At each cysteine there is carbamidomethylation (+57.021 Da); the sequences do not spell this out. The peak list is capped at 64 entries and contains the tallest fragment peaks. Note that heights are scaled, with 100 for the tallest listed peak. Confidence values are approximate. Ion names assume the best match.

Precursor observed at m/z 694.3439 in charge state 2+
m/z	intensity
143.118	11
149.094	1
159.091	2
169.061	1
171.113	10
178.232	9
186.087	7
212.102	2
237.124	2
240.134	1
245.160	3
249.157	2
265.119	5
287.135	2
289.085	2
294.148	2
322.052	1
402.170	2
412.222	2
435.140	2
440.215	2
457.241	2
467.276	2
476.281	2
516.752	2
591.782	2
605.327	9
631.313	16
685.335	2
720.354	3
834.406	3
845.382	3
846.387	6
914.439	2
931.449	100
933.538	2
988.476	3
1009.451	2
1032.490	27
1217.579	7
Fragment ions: 143.118 (a2+); 171.113 (b2+); 186.087 (int(GQ)); 212.102 (int(PN)); 287.135 (int(GQT)); 440.215 (b5-NH3+); 457.241 (b5+); 476.281 (y4+); 516.752 (y9++); 605.327 (y5+); 685.335 (prec-H2O++); 720.354 (y6+); 931.449 (y8+); 1032.490 (y9+); 1217.579 (y11+)
Putative peptide: GLGQTPNDERSTL (99%)
Modifications: none
Precursor mass error: -0.5 ppm
Share of listed intensity explained: 70%
Bond coverage: 6 of 12
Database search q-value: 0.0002
Observed mass: 1386.673 Da
Stretches of unproven order: G1-L2, G3-Q4, P6-N7, R10-L13

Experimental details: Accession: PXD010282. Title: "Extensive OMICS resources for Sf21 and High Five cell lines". Species listed for the study: Spodoptera frugiperda and Trichoplusia ni. Sample details: strain: High Five; material: cells; extract: tryptic peptides, high pH reversed-phase prefractionated; method: MaxQuant Andromeda peak list, HCD FTMS. The protease here was trypsin. Multiply charged fragments may be listed at their singly charged m/z, since the data were charge-deconvoluted.